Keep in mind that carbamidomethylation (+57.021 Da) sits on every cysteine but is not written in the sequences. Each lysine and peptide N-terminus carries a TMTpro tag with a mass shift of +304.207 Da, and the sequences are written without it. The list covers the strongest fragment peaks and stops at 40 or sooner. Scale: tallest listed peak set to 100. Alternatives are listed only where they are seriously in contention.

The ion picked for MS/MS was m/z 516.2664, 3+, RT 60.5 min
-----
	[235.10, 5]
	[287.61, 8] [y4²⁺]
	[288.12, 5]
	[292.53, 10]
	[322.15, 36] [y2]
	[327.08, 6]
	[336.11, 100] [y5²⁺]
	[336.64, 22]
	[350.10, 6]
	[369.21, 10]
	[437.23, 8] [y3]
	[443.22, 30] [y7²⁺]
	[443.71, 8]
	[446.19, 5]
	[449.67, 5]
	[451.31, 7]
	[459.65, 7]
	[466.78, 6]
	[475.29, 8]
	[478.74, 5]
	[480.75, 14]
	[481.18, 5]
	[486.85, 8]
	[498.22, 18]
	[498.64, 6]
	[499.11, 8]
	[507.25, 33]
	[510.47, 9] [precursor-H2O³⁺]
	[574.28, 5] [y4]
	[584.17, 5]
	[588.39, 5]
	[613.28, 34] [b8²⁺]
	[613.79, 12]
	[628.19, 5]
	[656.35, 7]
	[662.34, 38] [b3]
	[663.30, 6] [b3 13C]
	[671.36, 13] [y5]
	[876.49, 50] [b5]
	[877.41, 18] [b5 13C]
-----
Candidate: ELDVDPHDFR
Reliability: firm
Could also be: none
Molecular formula: C62[13C]7H104N16[15N]2O22
Calculated mass: 1545.7748 Da
Matched intensity: 59%
Bonds covered: 5 of 9
Measured neutral mass: 1545.777 Da
Residues whose order the peaks leave open: E1-D3, V4-D5, F9-R10

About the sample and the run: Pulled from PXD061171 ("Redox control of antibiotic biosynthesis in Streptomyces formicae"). The sample derives from Streptomyces formicae. The sample: material: whole-cell biomass; medium: SFM agar; time: 5 days growth. The proteins had been digested by trypsin. Fragmentation by CID; spectra measured on Orbitrap Eclipse. Fragment tolerance: 0.5 m/z.